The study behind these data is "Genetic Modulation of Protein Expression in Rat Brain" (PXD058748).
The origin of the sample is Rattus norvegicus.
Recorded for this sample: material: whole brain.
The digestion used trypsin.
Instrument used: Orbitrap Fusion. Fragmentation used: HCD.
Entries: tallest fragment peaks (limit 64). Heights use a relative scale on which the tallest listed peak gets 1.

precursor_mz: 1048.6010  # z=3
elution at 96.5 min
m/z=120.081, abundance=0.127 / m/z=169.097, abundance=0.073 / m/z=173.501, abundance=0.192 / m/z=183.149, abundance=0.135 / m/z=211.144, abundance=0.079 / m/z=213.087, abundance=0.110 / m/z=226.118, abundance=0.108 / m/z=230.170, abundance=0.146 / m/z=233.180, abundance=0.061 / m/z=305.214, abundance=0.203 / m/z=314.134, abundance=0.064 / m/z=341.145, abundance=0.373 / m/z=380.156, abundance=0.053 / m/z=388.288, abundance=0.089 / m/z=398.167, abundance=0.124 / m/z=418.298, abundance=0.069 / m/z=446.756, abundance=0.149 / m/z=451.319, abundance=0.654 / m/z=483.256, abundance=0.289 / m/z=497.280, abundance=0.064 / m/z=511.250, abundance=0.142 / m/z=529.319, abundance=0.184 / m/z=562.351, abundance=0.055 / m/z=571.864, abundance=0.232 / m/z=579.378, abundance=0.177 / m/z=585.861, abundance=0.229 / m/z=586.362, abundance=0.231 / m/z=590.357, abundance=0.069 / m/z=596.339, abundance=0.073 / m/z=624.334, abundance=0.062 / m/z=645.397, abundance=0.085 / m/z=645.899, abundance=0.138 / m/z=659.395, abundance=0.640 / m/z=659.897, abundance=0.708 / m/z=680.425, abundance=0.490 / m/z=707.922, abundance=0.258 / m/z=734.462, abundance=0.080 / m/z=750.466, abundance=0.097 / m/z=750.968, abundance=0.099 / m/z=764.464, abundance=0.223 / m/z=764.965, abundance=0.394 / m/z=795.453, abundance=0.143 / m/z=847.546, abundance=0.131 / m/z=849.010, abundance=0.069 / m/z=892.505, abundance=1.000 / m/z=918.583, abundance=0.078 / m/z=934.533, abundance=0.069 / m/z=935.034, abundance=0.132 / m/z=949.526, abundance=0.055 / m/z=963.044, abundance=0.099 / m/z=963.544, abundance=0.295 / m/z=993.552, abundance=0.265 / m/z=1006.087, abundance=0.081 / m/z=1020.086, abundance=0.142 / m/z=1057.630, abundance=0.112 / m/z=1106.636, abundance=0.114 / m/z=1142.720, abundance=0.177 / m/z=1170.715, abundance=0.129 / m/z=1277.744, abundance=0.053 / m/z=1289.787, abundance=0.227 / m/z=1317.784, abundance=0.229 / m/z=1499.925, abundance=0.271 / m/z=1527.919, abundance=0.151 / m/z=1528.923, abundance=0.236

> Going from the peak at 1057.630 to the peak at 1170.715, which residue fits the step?
Observed difference: 113.085. Matching residue: leucine or isoleucine (L/I). Residue mass: 113.084.

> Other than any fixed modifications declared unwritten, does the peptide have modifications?
Yes, as follows: a TMTpro tag on the N-terminus and a TMTpro tag on K24.

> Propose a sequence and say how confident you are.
{"[TMTpro]-ERPISLGIFPLPAGDGLLTPDTQK[TMTpro]": "99%"}

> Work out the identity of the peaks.
892.505 is y5, 659.897 is b9^2 M+1, 451.319 is y1, 659.395 is b9^2, 680.425 is y3, 764.965 is b11^2 M+1, 341.145 is int(PAGD), 1499.925 is a11, 993.552 is y6, 707.922 is b10^2, 1528.923 is b11 M+1, 586.362 is b8^2 M+1, 1317.784 is b9, 585.861 is b8^2, 1289.787 is a9, 764.464 is b11^2, 305.214 is intact tag, 529.319 is b7^2, 1142.720 is a8, 579.378 is y2, 1527.919 is b11, 446.756 is y5^2, 795.453 is y4, 511.250 is int(PAGDGL), 183.149 is int(PI-CO), 935.034 is b15^2 M+1, 1170.715 is b8, 120.081 is imm(F), 398.167 is int(PAGDG), 1106.636 is y7, 1057.630 is b7, 213.087 is int(PD), 226.118 is int(PAG), 963.044 is b16^2, 211.144 is int(PI), 169.097 is int(PA), 590.357 is b2, 934.533 is b15^2, 497.280 is y6^2, 314.134 is int(TPD), 562.351 is y2-NH3

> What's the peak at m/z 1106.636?
The peak at m/z 1106.636 is assigned to y7, which represents the last 7 residues (LTPDTQK), charge 1+.

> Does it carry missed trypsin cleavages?
No, none.